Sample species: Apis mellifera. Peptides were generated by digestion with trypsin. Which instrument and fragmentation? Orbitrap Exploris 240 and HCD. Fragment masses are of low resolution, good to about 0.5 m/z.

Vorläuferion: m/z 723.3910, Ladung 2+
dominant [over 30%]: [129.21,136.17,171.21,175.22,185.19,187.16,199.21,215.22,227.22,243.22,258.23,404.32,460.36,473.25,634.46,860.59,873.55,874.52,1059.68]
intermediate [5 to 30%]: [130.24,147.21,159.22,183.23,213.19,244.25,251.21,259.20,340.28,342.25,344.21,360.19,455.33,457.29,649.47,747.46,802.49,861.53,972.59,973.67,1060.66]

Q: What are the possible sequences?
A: IEDDILITETGVK, probability 99%

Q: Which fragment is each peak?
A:
y1-H2O 129.21
y1 147.21
a2 215.22
b2 243.22
b3-H2O 340.28
y4 404.32
b4-H2O 455.33
b4 473.25
y6 634.46
y7 747.46
y8 860.59
y9 973.67

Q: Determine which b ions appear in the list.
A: b2 and b4.